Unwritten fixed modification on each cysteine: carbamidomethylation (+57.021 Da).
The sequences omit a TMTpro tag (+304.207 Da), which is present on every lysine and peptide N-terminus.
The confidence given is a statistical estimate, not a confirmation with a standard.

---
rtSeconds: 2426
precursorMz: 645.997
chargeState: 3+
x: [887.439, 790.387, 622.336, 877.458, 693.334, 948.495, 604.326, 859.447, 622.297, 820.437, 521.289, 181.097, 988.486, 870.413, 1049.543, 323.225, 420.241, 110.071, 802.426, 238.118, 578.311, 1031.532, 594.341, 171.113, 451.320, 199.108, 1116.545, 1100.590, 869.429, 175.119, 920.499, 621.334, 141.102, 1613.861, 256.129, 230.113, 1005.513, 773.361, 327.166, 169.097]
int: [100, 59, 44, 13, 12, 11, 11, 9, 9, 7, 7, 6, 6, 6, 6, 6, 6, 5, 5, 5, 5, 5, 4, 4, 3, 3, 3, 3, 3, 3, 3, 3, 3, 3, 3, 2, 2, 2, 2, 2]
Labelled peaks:
y1: 175.119
y6: 622.297
y7: 693.334
y8: 790.387
y9: 887.439
y10: 988.486
y12: 1116.545
b1: 420.241
b2: 521.289
b3: 622.336
b5: 820.437
b6: 877.458
b7: 948.495
b8: 1049.543
y8-NH3: 773.361
y9-H2O: 869.429
y9-NH3: 870.413
b3-H2O: 604.326
b5-H2O: 802.426
b6-H2O: 859.447
b8-H2O: 1031.532
a3: 594.341
a7: 920.499
internal-PA-CO: 141.102
internal-PA: 169.097
internal-TP-CO: 171.113
internal-TP-H2O: 181.097
internal-TP: 199.108
internal-TGA: 230.113
internal-PTG-H2O: 238.118
internal-PTG: 256.129
internal-PTGA: 327.166
Top candidate: N[Deamidated]TTPTGATPPAGMASTR
Estimated confidence: very high, 99%
Modifications: deamidation on N1; From protein: Microtubule-associated protein 4 (Map4, Q5M7W5); Protein's organism: Rattus norvegicus; Observed mass: 1934.969 Da

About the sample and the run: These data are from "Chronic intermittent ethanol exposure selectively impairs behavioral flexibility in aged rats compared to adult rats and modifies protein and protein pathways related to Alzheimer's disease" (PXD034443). Species of origin: Rattus norvegicus. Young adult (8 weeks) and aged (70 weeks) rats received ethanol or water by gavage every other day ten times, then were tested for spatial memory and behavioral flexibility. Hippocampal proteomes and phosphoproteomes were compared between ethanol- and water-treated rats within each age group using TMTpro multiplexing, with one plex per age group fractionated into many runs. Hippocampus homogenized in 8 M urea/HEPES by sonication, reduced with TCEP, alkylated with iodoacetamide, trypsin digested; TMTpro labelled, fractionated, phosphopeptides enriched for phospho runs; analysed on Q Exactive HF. Sample conditions: material: hippocampus; time: young adult (8 weeks old at start); tmt mix: ethanol gavage and water gavage rats; fraction: 16. The protein sample was treated with trypsin for digestion. Acquisition was done on Q Exactive HF.